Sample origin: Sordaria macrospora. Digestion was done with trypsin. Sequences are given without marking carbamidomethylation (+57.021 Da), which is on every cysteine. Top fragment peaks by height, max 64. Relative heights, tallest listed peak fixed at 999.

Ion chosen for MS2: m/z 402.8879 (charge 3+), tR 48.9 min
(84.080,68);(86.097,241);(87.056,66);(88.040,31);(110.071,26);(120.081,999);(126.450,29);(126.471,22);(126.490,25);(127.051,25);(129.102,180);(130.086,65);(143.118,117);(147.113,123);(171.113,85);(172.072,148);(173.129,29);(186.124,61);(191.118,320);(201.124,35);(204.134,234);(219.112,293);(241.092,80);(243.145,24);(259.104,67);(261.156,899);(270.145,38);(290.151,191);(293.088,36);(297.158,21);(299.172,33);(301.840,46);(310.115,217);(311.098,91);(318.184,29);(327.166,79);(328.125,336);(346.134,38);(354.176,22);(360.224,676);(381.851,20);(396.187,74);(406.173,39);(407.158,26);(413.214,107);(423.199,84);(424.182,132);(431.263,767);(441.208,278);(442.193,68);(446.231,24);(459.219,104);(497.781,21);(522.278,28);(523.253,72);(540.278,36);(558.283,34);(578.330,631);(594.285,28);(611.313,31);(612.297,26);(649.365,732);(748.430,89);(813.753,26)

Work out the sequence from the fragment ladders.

A precursor at m/z 402.8879 with charge 3+ means a neutral mass of 1205.642 Da.

y series read C-terminus first; origin at water plus a proton (19.018):
y1 147.113: +128.095 = K
y2 204.134: +57.021 = G
y3 261.156: +57.022 = G
y4 360.224: +99.068 = V
y5 431.263: +71.039 = A
y6 578.330: +147.067 = F
y7 649.365: +71.035 = A
y8 748.430: +99.065 = V
Delta mass, final y ion to intact peptide (MH+): 458.22 = a gap, left open

b ladder from the N-terminus, baseline proton = 1.007:
b2 172.072: +171.065 = a gap that may be G + N (this step gives no order)
b3 259.104: +87.032 = S
b4 346.134: +87.030 = S
b5 459.219: +113.085 = L/I
b6 558.283: +99.064 = V

Result: (171.065 Da)SSLVAFAVGGK, incomplete where a mass is shown. I and L are not distinguished.

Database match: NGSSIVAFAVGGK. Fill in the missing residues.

The gap of 171.065 is NG, calculated 171.064.
The peptide's calculated mass is 1205.640 Da.

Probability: 0.99
Labelled peaks: y1 = 147.11, y2 = 204.13, y3 = 261.16, y4 = 360.22, y5 = 431.26, y6 = 578.33, y7 = 649.37, y8 = 748.43, b2 = 172.07, b3 = 259.10, b4 = 346.13, b5 = 459.22, b6 = 558.28, y1-H2O = 129.10, y1-NH3 = 130.09, y2-H2O = 186.12, y3-H2O = 243.15, b3-H2O = 241.09, b4-H2O = 328.13, b5-H2O = 441.21, b5-NH3 = 442.19, b6-H2O = 540.28, b7-H2O = 611.31, b7-NH3 = 612.30, a1 = 87.06, int(VA-CO) = 143.12, int(VA) = 171.11, int(SI-CO) = 173.13, int(AF-CO) = 191.12, int(SI) = 201.12, int(AF) = 219.11, int(AFA) = 290.15, imm. K-NH3 = 84.08, imm. L/I = 86.10, imm. F = 120.08